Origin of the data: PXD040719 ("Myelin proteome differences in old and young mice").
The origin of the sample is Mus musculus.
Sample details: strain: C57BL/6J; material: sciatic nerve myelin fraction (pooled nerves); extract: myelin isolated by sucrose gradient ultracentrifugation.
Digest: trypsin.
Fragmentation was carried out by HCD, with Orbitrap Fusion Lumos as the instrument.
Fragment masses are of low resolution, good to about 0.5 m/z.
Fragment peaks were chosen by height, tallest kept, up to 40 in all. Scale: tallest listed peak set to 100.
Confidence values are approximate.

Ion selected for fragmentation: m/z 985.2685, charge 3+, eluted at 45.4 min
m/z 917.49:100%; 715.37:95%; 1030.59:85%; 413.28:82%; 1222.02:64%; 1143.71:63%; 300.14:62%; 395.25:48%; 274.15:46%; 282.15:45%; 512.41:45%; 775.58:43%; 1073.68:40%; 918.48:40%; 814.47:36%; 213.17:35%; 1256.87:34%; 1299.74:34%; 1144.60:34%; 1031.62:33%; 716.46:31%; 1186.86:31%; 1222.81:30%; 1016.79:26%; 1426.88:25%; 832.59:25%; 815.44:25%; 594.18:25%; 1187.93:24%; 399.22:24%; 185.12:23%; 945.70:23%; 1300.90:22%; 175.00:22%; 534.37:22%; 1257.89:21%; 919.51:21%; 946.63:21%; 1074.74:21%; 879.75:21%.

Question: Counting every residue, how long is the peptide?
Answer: A total of 29 residues.

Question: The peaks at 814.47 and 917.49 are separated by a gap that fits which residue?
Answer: The spacing of 103.02 matches cysteine (C), whose residue mass is 103.01.

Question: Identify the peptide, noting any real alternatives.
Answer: LVSLVPPLLLAAVGLAGLLLLCVPTQDVR, secure

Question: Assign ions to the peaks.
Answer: 917.49 = y8 | 715.37 = y6 | 1030.59 = y9 | 413.28 = b4 | 1222.02 = y24(2+) | 1143.71 = y10 | 300.14 = b3 | 395.25 = b4-H2O | 274.15 = y2 | 512.41 = b5 | 918.48 = y8 iso1 | 814.47 = y7 | 213.17 = b2 | 1256.87 = y11 | 1144.60 = y10 iso1 | 1031.62 = y9 iso1 | 716.46 = y6 iso1 | 1426.88 = y13 | 185.12 = a2 | 175.00 = y1 | 1257.89 = y11 iso1

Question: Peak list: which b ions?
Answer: b2, b3, b4 and b5.

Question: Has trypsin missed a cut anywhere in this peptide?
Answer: No, none.

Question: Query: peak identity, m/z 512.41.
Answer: m/z 512.41 is b5: the first 5 residues (LVSLV), charge 1+.